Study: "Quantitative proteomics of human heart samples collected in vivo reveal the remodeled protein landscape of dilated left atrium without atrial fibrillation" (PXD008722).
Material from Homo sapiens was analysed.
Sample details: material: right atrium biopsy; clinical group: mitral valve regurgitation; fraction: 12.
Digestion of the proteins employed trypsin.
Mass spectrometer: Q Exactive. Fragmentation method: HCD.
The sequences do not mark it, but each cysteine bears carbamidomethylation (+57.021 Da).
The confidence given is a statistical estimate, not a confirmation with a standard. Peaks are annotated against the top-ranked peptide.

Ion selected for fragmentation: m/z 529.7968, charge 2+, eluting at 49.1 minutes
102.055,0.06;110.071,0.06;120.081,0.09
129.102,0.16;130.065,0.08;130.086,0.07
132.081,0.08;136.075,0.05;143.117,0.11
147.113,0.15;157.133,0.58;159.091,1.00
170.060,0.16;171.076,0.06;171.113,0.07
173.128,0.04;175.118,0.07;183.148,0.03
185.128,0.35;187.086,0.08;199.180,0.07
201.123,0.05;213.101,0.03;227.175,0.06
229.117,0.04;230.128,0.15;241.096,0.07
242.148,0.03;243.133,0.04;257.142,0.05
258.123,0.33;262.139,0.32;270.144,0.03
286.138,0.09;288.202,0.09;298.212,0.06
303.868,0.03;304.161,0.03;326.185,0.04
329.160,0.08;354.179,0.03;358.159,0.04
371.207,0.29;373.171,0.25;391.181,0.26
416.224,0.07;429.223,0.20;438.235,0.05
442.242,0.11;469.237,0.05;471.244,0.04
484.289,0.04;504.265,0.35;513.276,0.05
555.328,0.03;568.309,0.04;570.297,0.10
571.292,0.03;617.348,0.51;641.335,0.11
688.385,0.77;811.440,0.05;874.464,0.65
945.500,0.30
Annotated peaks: 147.113 -> y1; 262.139 -> y2; 391.181 -> y3; 504.265 -> y4; 617.348 -> y5; 688.385 -> y6; 874.464 -> y7; 945.500 -> y8; 185.128 -> b2; 371.207 -> b3; 442.242 -> b4; 555.328 -> b5; 129.102 -> y1-18; 130.086 -> y1-17; 373.171 -> y3-18; 429.223 -> y7-17^2; 157.133 -> a2; 199.180 -> int(LI-28); 227.175 -> int(LI); 230.128 -> int(AW-28); 243.133 -> int(IE); 258.123 -> int(AW); 298.212 -> int(ALI); 329.160 -> int(AWA); 358.159 -> int(IED); 471.244 -> int(LIED); 484.289 -> int(WALI); 102.055 -> immonium E; 159.091 -> immonium W
Likeliest peptide: LAWALIEDK
Conf.: 99%
Next best: none
Modifications: none
Formula: C50H79N11O14
Mass error: -1.7 ppm
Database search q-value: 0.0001
Protein's organism: Homo sapiens
Measured neutral mass: 1057.579 Da